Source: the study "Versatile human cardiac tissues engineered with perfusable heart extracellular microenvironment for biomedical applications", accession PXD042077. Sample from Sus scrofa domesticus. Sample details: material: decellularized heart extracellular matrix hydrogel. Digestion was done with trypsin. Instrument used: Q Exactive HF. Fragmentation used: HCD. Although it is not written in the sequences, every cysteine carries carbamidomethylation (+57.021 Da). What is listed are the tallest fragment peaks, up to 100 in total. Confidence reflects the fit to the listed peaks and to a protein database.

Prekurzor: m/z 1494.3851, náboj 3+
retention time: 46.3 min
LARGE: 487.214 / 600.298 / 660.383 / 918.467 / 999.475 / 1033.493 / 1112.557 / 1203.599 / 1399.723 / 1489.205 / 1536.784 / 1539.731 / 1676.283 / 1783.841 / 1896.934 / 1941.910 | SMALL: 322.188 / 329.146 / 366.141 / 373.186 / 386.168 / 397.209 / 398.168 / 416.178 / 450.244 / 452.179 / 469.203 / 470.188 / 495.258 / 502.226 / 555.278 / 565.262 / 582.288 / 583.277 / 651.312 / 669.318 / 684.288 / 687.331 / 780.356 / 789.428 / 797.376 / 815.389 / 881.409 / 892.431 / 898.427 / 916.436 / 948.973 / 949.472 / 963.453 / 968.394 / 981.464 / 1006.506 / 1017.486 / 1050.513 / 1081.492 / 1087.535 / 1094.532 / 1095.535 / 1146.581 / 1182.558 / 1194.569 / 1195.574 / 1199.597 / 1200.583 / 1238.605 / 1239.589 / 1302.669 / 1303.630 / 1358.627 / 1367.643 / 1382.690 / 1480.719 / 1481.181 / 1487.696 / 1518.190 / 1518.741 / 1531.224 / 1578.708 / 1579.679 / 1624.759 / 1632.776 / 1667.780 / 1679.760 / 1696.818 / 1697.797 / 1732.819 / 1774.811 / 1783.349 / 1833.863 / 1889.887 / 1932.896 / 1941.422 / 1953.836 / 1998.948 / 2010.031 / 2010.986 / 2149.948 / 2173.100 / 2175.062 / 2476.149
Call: TGQEALSQTTISWTPFQESSEYIISCHPVGIDEEPLQFR, probability 99%
Mods: only the fixed ones | Theoretical neutral mass: 4480.1169 Da | Precursor error: +3.7 ppm | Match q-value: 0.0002 | Precursor neutral mass: 4480.133 Da | Residues the ladder does not order: T1-E4, P15-E18, S19-E21, P35-L36, F38-R39
Peak annotations: [(322.188, "y2 +FR"), (450.244, "y3 +Q"), (660.383, "y5 +PL"), (789.428, "y6 +E"), (918.467, "y7 +E"), (1033.493, "y8 +D"), (1146.581, "y9 +I"), (1203.599, "y10 +G"), (1302.669, "y11 +V"), (1399.723, "y12 +P"), (1536.784, "y13 +H"), (1696.818, "y14 +C"), (1783.841, "y15 +S"), (892.431, "y15++"), (1896.934, "y16 +I"), (948.973, "y16++"), (2010.031, "y17 +I"), (2173.100, "y18 +Y"), (1238.605, "y21++ +SSE"), (1489.205, "y25++"), (1539.731, "y26++ +T"), (1632.776, "y27++ +W"), (1676.283, "y28++ +S"), (1732.819, "y29++ +I"), (1783.349, "y30++ +T"), (1833.863, "y31++ +T"), (1941.422, "y33++ +SQ"), (416.178, "b4"), (487.214, "b5 +A"), (600.298, "b6 +L"), (687.331, "b7 +S"), (815.389, "b8 +Q"), (916.436, "b9 +T"), (1017.486, "b10 +T"), (1382.690, "y12-NH3"), (1358.627, "y23-NH3++"), (1531.224, "y26-NH3++"), (1667.780, "y28-NH3++"), (1932.896, "y33-NH3++"), (398.168, "b4-H2O"), (469.203, "b5-H2O"), (470.188, "b5-NH3"), (582.288, "b6-H2O"), (583.277, "b6-NH3"), (669.318, "b7-H2O"), (797.376, "b8-H2O"), (898.427, "b9-H2O"), (999.475, "b10-H2O"), (1112.557, "b11-H2O"), (1199.597, "b12-H2O"), (1200.583, "b12-NH3"), (1487.696, "b14-NH3"), (329.146, "internal-QEA"), (373.186, "internal-PFQ"), (386.168, "internal-GQEA"), (502.226, "internal-PFQE"), (949.472, "y16++ 13C"), (1941.910, "y33++ 13C")]